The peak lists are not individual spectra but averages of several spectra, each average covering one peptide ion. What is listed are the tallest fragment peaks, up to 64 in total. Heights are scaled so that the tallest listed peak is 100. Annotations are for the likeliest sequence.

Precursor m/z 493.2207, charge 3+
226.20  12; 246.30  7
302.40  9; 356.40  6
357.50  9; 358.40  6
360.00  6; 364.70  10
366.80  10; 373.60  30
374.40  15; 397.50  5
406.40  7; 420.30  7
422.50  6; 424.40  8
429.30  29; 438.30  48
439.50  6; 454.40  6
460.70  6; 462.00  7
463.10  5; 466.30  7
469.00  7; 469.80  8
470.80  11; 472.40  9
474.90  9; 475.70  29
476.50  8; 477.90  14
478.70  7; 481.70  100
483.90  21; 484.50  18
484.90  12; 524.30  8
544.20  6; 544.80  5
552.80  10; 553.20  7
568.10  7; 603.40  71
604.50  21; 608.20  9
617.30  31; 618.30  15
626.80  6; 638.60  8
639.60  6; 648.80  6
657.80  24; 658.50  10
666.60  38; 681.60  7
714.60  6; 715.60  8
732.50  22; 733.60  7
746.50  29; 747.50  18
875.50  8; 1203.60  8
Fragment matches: y5 at 603.40; b7++ at 438.30; b11++ at 666.60; b6++ or b3 at 373.60; b6 at 746.50; b7-H2O++ at 429.30; y6 at 732.50; y5 13C at 604.50; b6 13C at 747.50; b2 at 226.20; b6-H2O++ at 364.70; y6++ at 366.80; b9++ at 552.80; y5++ at 302.40; y4-NH3 at 472.40; b7 at 875.50; y2 at 246.30; y6 13C at 733.60; y10++ at 626.80
Proposed sequence: KPM[Oxidation]DEEENDQVK
Certainty: secure
Could also be: n/a
Chemical formula: C59H96N16O26S; Intensity explained: 43%; Bonds covered: 6 of 11; From protein: Vitellogenin-2 (VTG2, P02845); Species: Gallus gallus

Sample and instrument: Species of origin: Gallus gallus. These are CID spectra. The fragment scans are low resolution (about ±0.5 m/z).